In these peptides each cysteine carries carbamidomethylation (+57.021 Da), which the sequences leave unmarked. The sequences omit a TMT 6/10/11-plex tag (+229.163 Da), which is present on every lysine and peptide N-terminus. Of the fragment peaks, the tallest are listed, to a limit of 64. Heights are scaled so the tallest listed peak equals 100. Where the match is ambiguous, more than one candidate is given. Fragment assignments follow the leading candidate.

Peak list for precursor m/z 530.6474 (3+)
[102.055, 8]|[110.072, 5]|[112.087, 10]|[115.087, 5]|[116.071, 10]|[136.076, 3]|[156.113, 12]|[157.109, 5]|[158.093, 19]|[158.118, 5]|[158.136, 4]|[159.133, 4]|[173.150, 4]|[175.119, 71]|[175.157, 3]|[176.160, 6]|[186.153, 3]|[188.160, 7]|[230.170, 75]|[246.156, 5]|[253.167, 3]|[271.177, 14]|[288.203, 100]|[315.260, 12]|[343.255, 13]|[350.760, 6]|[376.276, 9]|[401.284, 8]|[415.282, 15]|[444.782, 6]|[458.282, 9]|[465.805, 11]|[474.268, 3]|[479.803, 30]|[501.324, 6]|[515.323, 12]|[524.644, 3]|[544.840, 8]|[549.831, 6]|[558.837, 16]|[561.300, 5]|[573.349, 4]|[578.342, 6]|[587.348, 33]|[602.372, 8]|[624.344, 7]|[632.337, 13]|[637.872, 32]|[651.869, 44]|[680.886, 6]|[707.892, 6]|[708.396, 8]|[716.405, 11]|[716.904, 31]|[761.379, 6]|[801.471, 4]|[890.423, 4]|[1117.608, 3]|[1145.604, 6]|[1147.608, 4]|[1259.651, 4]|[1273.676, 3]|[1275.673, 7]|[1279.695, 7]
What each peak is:
* 175.119 = y1+ +R
* 288.203 = y2+ +L
* 474.268 = y4+ +GE
* 561.300 = y5+ +S
* 632.337 = y6+ +A
* 761.379 = y7+ +E
* 890.423 = y8+ +E
* 624.344 = y9++ +K
* 343.255 = b1+ +L
* 350.760 = b2++ +K
* 415.282 = b3++ +E
* 479.803 = b4++ +E
* 515.323 = b5++ +A
* 558.837 = b6++ +S
* 587.348 = b7++ +G
* 651.869 = b8++ +E
* 157.109 = y1-H2O+
* 158.093 = y1-NH3+
* 271.177 = y2-NH3+
* 549.831 = b6-H2O++
* 578.342 = b7-H2O++
* 315.260 = a1+
* 524.644 = parent-H2O+++
* 102.055 = Imm-E
* 112.087 = Imm-R-NH3
* 230.170 = intact tag
ID: LKEEASGELR [firm]
Modified residues: only the fixed ones
Chemical formula: C63[13C]8H122N16[15N]2O22
Monoisotopic mass: 1588.9190 Da
Error: +0.9 ppm
Intensity explained: 65%
Backbone bonds with an ion: 9 of 9
Taxon: Mus musculus
Stretches of unproven order: none

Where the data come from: The sample originates from Mus musculus. The sample: strain: C57BL/6 background; material: tibialis anterior muscle; health: mixed: healthy and Duchenne muscular dystrophy models; time: 16 weeks of age; multiplexed genotypes: wild type, mdx, mdx52 (3 mice each); fraction: IEF fraction 66. Enzymatic digestion was performed using trypsin. Fragment spectra were generated by HCD and measured on Q Exactive.